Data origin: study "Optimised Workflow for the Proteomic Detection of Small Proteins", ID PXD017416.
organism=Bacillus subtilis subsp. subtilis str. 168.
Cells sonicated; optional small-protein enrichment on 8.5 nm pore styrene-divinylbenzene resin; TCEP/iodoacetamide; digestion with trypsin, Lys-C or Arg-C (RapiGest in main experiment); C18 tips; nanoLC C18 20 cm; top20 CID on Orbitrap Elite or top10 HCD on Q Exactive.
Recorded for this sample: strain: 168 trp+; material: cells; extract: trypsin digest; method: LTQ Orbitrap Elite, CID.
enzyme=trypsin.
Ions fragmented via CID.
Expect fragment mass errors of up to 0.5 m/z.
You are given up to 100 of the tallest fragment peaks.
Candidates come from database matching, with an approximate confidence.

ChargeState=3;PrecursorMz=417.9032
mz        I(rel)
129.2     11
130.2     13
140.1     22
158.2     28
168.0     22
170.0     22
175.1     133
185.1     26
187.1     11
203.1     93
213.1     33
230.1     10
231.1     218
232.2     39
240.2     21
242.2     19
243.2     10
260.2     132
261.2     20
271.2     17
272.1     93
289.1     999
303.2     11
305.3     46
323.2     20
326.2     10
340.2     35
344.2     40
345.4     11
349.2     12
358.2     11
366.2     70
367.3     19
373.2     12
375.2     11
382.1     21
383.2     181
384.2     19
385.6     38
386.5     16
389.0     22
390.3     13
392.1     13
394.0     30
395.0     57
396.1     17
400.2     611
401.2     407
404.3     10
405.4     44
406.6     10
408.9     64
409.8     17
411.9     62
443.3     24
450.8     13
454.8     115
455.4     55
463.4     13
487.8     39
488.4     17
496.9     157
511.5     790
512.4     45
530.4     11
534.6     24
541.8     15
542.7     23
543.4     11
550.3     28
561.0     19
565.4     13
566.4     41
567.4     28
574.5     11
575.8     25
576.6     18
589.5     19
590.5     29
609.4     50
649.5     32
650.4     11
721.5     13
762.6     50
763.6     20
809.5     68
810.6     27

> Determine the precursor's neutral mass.
Mass (neutral) 1250.688 Da, computed as (m/z − 1.00728) × 3.

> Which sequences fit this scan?
TEIVSLPHDIK [0.99]

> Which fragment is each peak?
y2 = 260.2, y5 = 609.4, y5^2 = 305.3, y7 = 809.5, y7^2 = 405.4, y8^2 = 454.8, y9^2 = 511.5, y10^2 = 575.8, b2 = 231.1, b3 = 344.2, b4 = 443.3, b9^2 = 496.9, b2-H2O = 213.1, a2 = 203.1, y7+i = 810.6